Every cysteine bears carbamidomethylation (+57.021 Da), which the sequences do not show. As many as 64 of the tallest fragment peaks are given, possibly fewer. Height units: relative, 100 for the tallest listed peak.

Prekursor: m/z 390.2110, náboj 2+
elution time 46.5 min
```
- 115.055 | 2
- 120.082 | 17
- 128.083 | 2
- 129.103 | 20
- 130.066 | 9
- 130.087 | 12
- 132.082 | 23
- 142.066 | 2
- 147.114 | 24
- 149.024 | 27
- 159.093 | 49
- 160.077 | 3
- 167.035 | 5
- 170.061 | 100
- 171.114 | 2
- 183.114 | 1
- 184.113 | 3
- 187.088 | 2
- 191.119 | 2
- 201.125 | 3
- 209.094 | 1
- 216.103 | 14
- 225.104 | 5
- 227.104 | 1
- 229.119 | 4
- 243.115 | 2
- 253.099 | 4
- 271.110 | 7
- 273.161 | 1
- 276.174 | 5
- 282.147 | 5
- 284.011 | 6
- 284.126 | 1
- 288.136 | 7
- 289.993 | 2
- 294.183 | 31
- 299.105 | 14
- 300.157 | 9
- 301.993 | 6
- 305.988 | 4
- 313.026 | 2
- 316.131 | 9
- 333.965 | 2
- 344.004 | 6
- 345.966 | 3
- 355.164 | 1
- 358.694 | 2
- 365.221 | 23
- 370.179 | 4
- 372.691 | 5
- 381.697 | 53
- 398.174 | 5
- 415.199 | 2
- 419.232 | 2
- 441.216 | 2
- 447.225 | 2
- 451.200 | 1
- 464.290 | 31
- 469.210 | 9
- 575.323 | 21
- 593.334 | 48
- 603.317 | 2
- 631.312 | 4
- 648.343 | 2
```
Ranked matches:
* WEVAFK	high
Modifications: none
Molecular formula: C39H54N8O9
Error: +7.8 ppm
Explained intensity: 55%
Cleavages seen: 5 of 5
Taxon: Homo sapiens
Order taken from the database: none
Assignments:
| m/z | ion |
|---|---|
| 147.114 | y1 |
| 294.183 | y2 |
| 365.221 | y3 |
| 464.290 | y4 |
| 593.334 | y5 |
| 316.131 | b2 |
| 415.199 | b3 |
| 129.103 | y1-H2O |
| 130.087 | y1-NH3 |
| 276.174 | y2-H2O |
| 575.323 | y5-H2O |
| 288.136 | a2 |
| 381.697 | precursor-NH3²⁺ |
| 171.114 | VA internal |
| 201.125 | EV-CO internal |
| 229.119 | EV internal |
| 282.147 | EVA-H2O internal |
| 300.157 | EVA internal |
| 447.225 | EVAF internal |
| 120.082 | immonium F |
| 159.093 | immonium W |

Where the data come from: Source organism: Homo sapiens. The sample was digested using trypsin. For these spectra the fragmentation method was HCD.